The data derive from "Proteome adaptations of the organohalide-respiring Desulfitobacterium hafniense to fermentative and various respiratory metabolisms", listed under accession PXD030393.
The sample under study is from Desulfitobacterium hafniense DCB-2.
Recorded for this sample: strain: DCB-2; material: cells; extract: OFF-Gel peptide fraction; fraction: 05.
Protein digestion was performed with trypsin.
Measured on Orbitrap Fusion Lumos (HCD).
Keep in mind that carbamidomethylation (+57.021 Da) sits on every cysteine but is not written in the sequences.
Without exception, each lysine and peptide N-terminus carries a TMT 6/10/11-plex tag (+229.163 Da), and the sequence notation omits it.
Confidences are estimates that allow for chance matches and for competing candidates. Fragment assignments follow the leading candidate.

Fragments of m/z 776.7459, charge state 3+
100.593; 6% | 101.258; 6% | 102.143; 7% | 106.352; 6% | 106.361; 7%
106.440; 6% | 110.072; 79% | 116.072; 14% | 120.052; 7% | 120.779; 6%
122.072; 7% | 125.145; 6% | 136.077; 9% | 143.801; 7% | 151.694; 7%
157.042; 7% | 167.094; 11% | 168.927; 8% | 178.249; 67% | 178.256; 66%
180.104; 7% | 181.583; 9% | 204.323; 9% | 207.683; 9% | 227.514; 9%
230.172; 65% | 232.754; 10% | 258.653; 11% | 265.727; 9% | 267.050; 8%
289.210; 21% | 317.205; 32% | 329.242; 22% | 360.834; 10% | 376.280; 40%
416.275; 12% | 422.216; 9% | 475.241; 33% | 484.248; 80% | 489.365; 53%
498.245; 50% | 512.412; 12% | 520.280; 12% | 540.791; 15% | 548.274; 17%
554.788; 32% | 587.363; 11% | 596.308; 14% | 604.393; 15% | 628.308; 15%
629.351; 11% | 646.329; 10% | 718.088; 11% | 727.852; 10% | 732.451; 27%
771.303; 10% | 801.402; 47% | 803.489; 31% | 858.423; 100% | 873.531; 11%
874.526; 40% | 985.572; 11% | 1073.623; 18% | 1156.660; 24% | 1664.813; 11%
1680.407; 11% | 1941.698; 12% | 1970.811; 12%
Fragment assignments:
858.423: b8
110.072: imm H
230.172: tag ion
489.365: y2
498.245: b9^2
801.402: b7
874.526: y7
376.280: y1
554.788: b10^2
317.205: b1
803.489: y6
732.451: y5
1156.660: y10-CH4SO
289.210: a1
1073.623: y9
628.308: b11^2
604.393: y3
587.363: y3-NH3
629.351: b5
727.852: b13^2
ID: SPGGTGDGHLM[Oxidation]AQAAGADLK 99%
Modifications: oxidation on M11 | Molecular formula: C92[13C]8H164N26[15N]2O33S | Matched intensity: 52% | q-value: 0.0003 | Protein match: Urocanate reductase (Dhaf_3960, B8FSI5) | Residues: 350-369 | Organism: Desulfitobacterium hafniense | Neutral mass: 2327.216 Da | Peptide ends: one end was not made by the enzyme | Stretches of unproven order: P2-T5, G6-D7, A12-Q13, G16-A17